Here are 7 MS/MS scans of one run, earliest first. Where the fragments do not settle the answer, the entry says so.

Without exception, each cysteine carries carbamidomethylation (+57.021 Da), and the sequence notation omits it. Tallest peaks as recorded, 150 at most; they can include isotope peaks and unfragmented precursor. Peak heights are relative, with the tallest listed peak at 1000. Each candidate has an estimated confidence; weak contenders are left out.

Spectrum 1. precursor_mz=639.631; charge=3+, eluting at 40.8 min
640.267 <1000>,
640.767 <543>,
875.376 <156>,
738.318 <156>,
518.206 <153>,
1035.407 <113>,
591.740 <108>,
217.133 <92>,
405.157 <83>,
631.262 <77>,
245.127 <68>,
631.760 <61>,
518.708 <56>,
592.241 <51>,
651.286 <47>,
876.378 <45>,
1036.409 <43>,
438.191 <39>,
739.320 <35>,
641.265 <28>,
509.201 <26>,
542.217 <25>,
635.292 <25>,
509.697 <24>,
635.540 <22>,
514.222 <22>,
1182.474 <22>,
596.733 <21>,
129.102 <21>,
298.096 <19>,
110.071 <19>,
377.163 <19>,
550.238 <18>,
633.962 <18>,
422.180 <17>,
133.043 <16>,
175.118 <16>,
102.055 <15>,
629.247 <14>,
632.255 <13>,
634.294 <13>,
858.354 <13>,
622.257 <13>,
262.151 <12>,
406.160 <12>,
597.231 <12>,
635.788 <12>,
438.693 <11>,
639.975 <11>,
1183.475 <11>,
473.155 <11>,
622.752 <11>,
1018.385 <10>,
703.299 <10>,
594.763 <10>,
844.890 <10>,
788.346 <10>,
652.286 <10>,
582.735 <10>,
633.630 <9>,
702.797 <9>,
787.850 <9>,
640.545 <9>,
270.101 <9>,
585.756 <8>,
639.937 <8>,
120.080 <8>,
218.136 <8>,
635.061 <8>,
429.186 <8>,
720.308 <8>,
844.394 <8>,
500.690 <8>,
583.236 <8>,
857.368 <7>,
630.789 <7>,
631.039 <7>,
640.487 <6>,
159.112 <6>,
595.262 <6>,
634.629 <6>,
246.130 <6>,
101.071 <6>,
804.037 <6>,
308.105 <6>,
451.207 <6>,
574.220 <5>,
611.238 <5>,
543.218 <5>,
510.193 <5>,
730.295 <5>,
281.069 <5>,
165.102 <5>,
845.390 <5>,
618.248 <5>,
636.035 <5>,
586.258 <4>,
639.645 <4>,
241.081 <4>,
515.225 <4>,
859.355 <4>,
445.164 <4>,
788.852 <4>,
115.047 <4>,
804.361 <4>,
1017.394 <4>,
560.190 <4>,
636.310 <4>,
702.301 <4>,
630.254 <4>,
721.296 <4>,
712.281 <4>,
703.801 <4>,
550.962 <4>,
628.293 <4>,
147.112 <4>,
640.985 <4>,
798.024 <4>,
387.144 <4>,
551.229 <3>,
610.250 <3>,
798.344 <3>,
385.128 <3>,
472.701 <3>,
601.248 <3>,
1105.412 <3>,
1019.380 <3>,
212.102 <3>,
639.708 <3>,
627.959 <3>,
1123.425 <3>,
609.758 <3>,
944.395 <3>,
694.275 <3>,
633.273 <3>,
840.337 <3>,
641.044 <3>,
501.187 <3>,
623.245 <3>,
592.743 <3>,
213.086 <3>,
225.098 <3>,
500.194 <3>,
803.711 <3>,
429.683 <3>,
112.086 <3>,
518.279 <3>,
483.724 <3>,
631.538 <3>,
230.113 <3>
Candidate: unassigned

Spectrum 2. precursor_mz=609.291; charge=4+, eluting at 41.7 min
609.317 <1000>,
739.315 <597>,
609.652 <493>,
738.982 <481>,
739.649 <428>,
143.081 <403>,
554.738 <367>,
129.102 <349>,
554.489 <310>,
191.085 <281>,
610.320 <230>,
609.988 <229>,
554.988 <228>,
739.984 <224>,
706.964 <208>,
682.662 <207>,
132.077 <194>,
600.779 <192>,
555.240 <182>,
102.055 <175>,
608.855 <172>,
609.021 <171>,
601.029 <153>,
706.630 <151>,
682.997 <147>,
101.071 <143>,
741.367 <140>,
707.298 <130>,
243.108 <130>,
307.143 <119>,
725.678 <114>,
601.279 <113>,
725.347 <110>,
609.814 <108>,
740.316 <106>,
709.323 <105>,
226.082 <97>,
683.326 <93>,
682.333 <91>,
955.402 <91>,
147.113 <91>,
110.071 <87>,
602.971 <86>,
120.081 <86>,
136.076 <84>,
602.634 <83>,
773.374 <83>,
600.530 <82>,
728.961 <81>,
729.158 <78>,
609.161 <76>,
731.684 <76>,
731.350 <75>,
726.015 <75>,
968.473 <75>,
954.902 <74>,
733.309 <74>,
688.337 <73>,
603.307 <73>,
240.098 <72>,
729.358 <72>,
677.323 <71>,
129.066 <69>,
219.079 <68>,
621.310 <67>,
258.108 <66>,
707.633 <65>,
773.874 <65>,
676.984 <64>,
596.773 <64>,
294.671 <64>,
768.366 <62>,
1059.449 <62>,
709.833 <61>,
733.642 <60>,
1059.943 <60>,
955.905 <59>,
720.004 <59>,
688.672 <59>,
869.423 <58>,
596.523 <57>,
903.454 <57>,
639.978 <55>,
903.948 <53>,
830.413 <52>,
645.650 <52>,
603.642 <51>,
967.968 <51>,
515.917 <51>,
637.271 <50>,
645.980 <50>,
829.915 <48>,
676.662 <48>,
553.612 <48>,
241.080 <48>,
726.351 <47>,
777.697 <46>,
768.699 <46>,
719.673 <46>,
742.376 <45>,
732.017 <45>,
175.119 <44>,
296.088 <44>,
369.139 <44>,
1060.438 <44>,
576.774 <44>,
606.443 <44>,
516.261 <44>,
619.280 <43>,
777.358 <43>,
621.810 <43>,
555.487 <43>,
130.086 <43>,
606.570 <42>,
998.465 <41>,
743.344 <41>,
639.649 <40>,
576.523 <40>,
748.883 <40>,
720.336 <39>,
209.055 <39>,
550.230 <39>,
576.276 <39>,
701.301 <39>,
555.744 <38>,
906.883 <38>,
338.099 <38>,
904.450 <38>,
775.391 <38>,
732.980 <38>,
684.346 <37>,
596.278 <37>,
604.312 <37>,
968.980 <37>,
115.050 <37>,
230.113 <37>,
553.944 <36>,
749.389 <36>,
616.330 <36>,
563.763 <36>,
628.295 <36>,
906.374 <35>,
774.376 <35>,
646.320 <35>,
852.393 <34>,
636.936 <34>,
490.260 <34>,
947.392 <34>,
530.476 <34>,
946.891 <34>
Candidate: NQEQEFLKYQQEQGGHQSQK
ID confidence: confident, 99%
Other contenders: nothing close
Order not fixed by the main ion series: N1-Q2, Y9-Q10, G15-H16, Q17-Q19
Marked peaks: 101.071 immonium Q, 102.055 immonium E, 110.071 immonium H, 120.081 immonium F, 129.102 y1-H2O, 130.086 y1-NH3, 136.076 immonium Y, 147.113 y1, 226.082 b2-NH3, 243.108 b2, 490.260 y4, 515.917 y13 3+, 553.612 y14 3+, 553.944 y14 3+ M+1, 563.763 y10 2+, 602.634 y15 3+, 602.971 y15 3+ M+1, 603.307 y15 3+ M+2, 603.642 y15 3+ M+3, 619.280 y11-NH3 2+, 645.650 y16 3+, 645.980 y16 3+ M+1, 646.320 y16 3+ M+2, 684.346 y6, 688.337 y17 3+, 688.672 y17 3+ M+1, 709.323 y12 2+, 731.350 y18 3+, 731.684 y18 3+ M+1, 732.017 y18 3+ M+2, 741.367 y7, 742.376 y7 M+1, 773.374 y13 2+, 773.874 y13 2+ M+1, 774.376 y13 2+ M+2, 829.915 y14 2+, 830.413 y14 2+ M+1, 852.393 y8-NH3, 869.423 y8, 903.454 y15 2+, 903.948 y15 2+ M+1, 904.450 y15 2+ M+2, 967.968 y16 2+, 968.473 y16 2+ M+1, 968.980 y16 2+ M+2, 998.465 y9

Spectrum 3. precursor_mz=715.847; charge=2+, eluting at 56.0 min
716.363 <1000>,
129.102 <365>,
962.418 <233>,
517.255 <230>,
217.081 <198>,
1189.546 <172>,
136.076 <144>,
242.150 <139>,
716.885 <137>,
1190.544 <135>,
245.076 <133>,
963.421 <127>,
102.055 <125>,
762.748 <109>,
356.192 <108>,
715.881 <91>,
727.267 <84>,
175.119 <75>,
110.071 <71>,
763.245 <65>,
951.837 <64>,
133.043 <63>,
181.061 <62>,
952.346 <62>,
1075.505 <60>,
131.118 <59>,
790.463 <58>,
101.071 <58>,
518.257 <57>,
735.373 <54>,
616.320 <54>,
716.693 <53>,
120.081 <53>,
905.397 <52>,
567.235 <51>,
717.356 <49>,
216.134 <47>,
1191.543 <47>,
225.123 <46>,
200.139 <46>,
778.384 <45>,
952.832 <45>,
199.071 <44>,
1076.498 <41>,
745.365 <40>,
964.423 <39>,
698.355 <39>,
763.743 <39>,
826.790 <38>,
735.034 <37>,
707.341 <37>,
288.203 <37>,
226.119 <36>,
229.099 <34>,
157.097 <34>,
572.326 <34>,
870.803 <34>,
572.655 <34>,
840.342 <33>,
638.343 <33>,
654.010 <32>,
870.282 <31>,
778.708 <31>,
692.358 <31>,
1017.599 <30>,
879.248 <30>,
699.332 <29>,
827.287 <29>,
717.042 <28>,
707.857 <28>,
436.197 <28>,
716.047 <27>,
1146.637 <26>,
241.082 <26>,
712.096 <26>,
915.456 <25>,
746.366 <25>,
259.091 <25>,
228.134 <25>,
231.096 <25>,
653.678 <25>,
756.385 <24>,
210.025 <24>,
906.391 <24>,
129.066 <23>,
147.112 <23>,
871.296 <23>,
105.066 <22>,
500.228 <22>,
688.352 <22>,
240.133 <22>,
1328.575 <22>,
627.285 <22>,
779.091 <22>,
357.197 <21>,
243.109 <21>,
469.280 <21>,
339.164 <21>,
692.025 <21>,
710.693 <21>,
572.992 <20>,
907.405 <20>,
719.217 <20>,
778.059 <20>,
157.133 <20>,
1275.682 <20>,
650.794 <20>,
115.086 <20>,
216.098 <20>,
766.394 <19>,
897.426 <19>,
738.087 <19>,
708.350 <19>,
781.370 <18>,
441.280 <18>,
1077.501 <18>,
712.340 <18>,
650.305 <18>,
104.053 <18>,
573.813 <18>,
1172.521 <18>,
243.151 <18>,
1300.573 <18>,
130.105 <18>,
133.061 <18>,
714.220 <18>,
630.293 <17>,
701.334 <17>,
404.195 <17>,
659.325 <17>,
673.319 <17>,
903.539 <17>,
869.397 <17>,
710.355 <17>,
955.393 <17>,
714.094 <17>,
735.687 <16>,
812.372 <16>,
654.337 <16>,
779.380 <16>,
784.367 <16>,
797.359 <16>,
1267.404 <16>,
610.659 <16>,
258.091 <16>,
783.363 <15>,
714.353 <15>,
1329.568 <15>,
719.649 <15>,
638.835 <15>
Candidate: IQNLGCEVPMNR
ID confidence: confident, 99%
Other contenders: nothing close
Order not fixed by the main ion series: I1-Q2, P9-N11
Marked peaks: 101.071 immonium Q, 102.055 immonium E, 104.053 immonium M, 133.043 immonium C(cam), 175.119 y1, 225.123 b2-NH3, 242.150 b2, 243.151 b2 M+1, 339.164 b3-NH3, 356.192 b3, 357.197 b3 M+1, 441.280 a4, 469.280 b4, 500.228 y4-NH3, 517.255 y4, 518.257 y4 M+1, 616.320 y5, 650.305 y11-H2O 2+, 650.794 y11-NH3 2+, 745.365 y6, 746.366 y6 M+1, 797.359 b7-H2O, 905.397 y7, 962.418 y8, 963.421 y8 M+1, 964.423 y8 M+2, 1075.505 y9, 1172.521 y10-NH3, 1189.546 y10, 1190.544 y10 M+1, 1191.543 y10 M+2, 1300.573 y11-NH3

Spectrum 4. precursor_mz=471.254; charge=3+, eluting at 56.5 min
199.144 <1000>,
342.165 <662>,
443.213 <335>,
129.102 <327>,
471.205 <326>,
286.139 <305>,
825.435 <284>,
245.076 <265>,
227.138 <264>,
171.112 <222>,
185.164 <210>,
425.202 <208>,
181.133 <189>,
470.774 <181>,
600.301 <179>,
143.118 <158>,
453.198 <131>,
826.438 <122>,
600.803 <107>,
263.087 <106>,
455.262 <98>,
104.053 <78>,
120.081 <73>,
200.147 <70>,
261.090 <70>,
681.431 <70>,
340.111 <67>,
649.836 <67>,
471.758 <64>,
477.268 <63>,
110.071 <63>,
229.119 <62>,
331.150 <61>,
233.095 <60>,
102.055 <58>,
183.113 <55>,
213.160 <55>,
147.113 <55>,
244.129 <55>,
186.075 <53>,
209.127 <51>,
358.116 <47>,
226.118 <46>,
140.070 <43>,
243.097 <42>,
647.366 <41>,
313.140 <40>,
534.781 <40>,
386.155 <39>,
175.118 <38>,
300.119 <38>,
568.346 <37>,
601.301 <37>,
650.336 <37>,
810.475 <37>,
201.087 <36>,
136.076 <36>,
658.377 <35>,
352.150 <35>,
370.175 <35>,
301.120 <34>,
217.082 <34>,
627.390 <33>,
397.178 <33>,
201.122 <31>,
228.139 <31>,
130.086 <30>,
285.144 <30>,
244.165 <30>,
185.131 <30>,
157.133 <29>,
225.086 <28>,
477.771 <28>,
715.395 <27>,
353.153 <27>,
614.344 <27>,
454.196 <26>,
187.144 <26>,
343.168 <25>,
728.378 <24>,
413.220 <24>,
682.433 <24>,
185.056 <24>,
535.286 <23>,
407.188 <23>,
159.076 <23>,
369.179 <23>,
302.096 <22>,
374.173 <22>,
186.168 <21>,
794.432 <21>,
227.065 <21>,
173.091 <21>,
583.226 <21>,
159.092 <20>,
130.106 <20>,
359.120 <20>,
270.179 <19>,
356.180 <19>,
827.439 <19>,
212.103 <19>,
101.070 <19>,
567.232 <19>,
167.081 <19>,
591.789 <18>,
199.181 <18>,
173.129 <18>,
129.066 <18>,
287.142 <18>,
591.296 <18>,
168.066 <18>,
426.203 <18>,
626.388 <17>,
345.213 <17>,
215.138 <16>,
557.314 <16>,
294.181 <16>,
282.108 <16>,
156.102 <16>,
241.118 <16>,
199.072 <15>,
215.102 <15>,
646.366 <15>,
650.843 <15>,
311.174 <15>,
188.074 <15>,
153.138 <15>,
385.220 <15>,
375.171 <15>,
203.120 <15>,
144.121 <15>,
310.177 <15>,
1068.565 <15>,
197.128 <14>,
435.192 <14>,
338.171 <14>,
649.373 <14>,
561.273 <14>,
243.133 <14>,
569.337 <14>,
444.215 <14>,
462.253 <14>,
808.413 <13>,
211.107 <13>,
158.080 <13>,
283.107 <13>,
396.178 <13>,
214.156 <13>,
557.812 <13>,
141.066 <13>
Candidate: LVMDKPNGPVWR
ID confidence: confident, 98%
Other contenders: nothing close
Order not fixed by the main ion series: P9-W11
Marked peaks: 104.053 immonium M, 159.092 immonium W, 175.118 y1, 185.164 a2, 186.168 a2 M+1, 213.160 b2, 356.180 y6-NH3 2+, 413.220 y7 2+, 477.268 y8 2+, 477.771 y8 2+ M+1, 534.781 y9 2+, 535.286 y9 2+ M+1, 557.314 y4, 591.296 y10-H2O 2+, 591.789 y10-NH3 2+, 600.301 y10 2+, 600.803 y10 2+ M+1, 601.301 y10 2+ M+2, 614.344 y5, 649.836 y11 2+, 650.336 y11 2+ M+1, 650.843 y11 2+ M+2, 728.378 y6, 808.413 y7-NH3, 825.435 y7, 826.438 y7 M+1, 827.439 y7 M+2, 1068.565 y9

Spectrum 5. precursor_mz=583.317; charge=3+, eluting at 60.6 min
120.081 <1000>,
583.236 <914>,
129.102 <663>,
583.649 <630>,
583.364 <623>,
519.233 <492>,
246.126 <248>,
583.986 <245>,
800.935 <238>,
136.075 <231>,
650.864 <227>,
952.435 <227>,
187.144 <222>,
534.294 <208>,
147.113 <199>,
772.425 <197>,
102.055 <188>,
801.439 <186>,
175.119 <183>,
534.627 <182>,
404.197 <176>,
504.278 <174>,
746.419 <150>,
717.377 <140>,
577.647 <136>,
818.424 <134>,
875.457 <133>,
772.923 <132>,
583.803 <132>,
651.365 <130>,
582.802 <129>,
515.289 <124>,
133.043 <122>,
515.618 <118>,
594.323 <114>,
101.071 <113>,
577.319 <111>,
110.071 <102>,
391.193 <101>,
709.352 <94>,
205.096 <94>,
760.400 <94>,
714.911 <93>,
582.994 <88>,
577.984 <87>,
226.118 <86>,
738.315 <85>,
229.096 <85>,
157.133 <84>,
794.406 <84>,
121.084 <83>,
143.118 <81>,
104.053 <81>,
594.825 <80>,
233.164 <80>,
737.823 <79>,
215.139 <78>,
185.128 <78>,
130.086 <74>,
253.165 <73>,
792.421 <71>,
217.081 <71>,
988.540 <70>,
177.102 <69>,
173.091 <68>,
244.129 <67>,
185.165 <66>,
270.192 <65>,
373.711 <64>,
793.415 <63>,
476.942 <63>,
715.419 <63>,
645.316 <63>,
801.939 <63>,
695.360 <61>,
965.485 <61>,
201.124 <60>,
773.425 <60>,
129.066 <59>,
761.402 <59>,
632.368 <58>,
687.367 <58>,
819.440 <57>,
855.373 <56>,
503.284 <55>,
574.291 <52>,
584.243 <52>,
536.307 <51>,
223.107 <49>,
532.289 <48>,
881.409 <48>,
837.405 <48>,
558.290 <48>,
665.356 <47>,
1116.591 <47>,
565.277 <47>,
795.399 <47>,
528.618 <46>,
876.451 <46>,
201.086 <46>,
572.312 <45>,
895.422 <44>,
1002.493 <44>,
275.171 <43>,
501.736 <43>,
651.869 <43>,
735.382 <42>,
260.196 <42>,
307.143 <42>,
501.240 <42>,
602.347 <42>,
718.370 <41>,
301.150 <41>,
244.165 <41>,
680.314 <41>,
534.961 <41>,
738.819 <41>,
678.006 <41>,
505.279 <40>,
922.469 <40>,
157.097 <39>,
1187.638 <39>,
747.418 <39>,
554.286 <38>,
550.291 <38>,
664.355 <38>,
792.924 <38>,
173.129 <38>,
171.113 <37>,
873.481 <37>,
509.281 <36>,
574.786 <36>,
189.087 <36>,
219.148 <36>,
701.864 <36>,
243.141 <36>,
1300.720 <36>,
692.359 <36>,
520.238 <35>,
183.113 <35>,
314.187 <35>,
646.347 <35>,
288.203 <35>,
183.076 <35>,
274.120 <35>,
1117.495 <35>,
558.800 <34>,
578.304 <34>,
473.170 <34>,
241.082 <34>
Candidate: FGN[Deamidated]KLAQIENKLSER
ID confidence: confident, 99%
Other contenders: nothing close
Order not fixed by the main ion series: S13-E14
Marked peaks: 101.071 immonium Q, 102.055 immonium E, 120.081 immonium F, 121.084 immonium F M+1, 175.119 y1, 177.102 a2, 205.096 b2, 244.129 y4-NH3 2+, 301.150 int. GN[Deamidated]K, 373.711 y6 2+, 391.193 y3, 476.942 y12 3+, 504.278 y4, 505.279 y4 M+1, 515.289 y13 3+, 515.618 y13 3+ M+1, 534.294 y14 3+, 534.627 y14 3+ M+1, 534.961 y14 3+ M+2, 550.291 y9-NH3 2+, 558.800 y9 2+, 594.323 y10 2+, 594.825 y10 2+ M+1, 632.368 y5, 650.864 y11 2+, 651.365 y11 2+ M+1, 651.869 y11 2+ M+2, 714.911 y12 2+, 715.419 y12 2+ M+1, 746.419 y6, 747.418 y6 M+1, 760.400 b7, 761.402 b7 M+1, 772.425 y13 2+, 772.923 y13 2+ M+1, 773.425 y13 2+ M+2, 792.421 y14-NH3 2+, 792.924 y14-NH3 2+ M+1, 800.935 y14 2+, 801.439 y14 2+ M+1, 801.939 y14 2+ M+2, 873.481 b8, 875.457 y7, 988.540 y8, 1116.591 y9, 1187.638 y10, 1300.720 y11

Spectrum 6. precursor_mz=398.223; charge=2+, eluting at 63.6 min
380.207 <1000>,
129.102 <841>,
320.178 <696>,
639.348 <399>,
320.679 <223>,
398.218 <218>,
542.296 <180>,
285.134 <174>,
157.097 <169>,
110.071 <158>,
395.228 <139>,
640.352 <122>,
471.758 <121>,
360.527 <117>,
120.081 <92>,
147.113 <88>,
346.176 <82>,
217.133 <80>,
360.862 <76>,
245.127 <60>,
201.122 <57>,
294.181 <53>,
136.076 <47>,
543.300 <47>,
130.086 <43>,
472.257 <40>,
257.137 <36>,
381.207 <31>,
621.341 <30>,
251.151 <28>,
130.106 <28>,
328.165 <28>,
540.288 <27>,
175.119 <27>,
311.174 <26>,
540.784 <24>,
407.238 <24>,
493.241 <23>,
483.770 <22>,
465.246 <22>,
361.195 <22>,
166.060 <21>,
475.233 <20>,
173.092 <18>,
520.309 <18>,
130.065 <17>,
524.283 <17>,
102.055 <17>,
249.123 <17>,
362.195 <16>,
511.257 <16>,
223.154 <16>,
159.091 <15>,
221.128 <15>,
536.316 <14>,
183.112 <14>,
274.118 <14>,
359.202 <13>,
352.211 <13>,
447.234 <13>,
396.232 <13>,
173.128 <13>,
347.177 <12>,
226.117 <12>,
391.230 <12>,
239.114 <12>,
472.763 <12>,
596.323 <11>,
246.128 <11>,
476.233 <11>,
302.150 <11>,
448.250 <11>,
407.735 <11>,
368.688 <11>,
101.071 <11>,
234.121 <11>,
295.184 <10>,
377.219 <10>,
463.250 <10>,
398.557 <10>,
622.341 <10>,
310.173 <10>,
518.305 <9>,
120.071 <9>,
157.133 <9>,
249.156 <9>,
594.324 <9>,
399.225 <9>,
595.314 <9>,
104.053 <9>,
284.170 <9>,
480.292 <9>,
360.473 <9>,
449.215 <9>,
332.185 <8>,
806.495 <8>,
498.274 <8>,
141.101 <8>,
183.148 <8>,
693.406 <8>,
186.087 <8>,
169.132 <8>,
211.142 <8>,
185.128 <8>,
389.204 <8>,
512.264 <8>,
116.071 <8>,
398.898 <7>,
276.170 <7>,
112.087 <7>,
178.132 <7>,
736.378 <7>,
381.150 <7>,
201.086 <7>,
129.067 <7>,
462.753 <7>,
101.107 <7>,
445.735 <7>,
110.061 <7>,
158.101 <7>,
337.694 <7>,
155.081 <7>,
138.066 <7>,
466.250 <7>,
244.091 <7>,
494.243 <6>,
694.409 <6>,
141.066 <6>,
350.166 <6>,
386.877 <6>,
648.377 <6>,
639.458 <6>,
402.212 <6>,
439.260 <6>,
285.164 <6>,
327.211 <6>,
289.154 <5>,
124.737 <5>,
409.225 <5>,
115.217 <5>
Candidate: GVPFTFK
ID confidence: confident, 99%
Other contenders: nothing close
Order not fixed by the main ion series: G1-V2
Marked peaks: 101.107 immonium K, 120.081 immonium F, 129.102 a2, 130.086 y1-NH3, 130.106 a2 M+1, 147.113 y1, 157.097 b2, 158.101 b2 M+1, 217.133 int. PF-CO, 221.128 int. FT-CO, 245.127 int. PF, 246.128 int. PF M+1, 249.123 int. FT, 276.170 y2-H2O, 294.181 y2, 295.184 y2 M+1, 311.174 y5-H2O 2+, 320.178 y5 2+, 320.679 y5 2+ M+1, 328.165 int. PFT-H2O, 346.176 int. PFT, 347.177 int. PFT M+1, 361.195 y6-NH3 2+, 377.219 y3-H2O, 395.228 y3, 396.232 y3 M+1, 493.241 int. PFTF, 494.243 int. PFTF M+1, 524.283 y4-H2O, 542.296 y4, 543.300 y4 M+1, 621.341 y5-H2O, 622.341 y5-H2O M+1, 639.348 y5, 640.352 y5 M+1

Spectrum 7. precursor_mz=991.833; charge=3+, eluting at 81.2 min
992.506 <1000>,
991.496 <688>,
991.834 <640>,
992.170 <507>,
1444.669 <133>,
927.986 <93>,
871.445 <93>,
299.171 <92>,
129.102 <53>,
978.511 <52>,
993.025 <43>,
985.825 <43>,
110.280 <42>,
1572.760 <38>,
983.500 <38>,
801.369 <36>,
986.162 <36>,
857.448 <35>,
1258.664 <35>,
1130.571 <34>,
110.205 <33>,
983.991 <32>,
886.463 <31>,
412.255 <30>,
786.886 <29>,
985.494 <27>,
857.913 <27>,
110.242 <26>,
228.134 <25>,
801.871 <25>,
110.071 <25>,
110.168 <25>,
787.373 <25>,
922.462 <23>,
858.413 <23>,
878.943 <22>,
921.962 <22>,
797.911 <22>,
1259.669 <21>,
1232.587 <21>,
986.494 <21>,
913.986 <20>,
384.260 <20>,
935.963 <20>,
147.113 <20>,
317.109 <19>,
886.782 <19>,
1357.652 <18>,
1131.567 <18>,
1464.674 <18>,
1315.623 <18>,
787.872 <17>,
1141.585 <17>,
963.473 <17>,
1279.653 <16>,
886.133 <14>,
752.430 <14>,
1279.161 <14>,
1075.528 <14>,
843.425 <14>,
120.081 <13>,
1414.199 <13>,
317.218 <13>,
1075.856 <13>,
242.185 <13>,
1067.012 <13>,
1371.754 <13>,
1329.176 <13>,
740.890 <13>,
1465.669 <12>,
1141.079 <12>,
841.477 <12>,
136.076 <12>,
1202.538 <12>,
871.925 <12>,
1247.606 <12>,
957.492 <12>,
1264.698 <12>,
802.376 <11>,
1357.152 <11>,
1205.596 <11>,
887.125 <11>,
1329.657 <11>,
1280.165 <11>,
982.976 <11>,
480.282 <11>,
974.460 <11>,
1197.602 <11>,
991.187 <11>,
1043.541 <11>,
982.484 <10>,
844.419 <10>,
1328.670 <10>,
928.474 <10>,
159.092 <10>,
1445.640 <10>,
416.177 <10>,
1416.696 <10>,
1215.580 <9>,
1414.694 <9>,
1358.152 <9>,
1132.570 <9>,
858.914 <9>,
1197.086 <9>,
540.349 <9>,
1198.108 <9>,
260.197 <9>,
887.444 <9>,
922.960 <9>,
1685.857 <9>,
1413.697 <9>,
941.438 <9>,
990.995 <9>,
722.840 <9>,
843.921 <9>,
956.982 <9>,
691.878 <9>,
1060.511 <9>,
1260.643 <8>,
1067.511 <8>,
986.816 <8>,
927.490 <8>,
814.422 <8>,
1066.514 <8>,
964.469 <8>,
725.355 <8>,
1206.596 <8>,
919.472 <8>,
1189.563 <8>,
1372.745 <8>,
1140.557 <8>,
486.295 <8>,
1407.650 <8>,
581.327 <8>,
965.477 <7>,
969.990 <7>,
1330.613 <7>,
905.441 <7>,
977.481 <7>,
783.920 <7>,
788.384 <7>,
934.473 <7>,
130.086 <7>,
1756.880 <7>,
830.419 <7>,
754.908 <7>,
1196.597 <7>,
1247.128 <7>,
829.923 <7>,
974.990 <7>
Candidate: SNDVYLPRDEAFGHLKSSDFLTYGLK via the M+1 peak
ID confidence: confident, 99%
Other contenders: nothing close
Order not fixed by the main ion series: S1-D3, Y5-L6, P7-D9, A11-F12, S18-D19, F20-L21
Marked peaks: 110.071 immonium H, 120.081 immonium F, 129.102 y1-H2O, 130.086 y1-NH3, 136.076 immonium Y, 147.113 y1, 242.185 y2-H2O, 260.197 y2, 317.109 b3, 317.218 y3, 416.177 b4, 480.282 y4, 581.327 y5, 754.908 y13 2+, 801.369 b14 2+, 801.871 b14 2+ M+1, 802.376 b14 2+ M+2, 841.477 y7, 857.913 b15 2+, 858.413 b15 2+ M+1, 858.914 b15 2+ M+2, 886.133 y23 3+, 886.463 y23 3+ M+1, 921.962 b16 2+, 922.462 b16 2+ M+1, 922.960 b16 2+ M+2, 956.982 y17 2+, 957.492 y17 2+ M+1, 985.494 precursor-H2O 3+, 985.825 precursor-H2O 3+ M+1, 986.162 precursor-H2O 3+ M+2, 986.494 precursor-H2O 3+ M+3, 991.496 precursor 3+, 991.834 precursor 3+ M+1, 992.170 precursor 3+ M+2, 992.506 precursor 3+ M+3, 1043.541 y9, 1060.511 b9, 1066.514 b19 2+, 1067.012 b19 2+ M+1, 1067.511 b19 2+ M+2, 1130.571 y10, 1131.567 y10 M+1, 1132.570 y10 M+2, 1141.079 y20 2+, 1141.585 y20 2+ M+1, 1189.563 b10, 1196.597 b21 2+, 1258.664 y11, 1259.669 y11 M+1, 1279.161 y22 2+, 1279.653 y22 2+ M+1, 1280.165 y22 2+ M+2, 1357.152 b24 2+, 1357.652 b24 2+ M+1, 1358.152 b24 2+ M+2, 1371.754 y12, 1407.650 b12, 1413.697 b25 2+, 1414.199 b25 2+ M+1, 1414.694 b25 2+ M+2, 1464.674 b13, 1465.669 b13 M+1

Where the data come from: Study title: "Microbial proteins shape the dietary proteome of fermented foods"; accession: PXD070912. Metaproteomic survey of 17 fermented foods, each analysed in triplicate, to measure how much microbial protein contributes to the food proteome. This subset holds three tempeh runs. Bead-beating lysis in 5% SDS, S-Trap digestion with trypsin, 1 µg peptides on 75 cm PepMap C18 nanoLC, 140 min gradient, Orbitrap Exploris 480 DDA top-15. Protein digestion was performed with trypsin. Which instrument and fragmentation? Orbitrap Exploris 480 and HCD.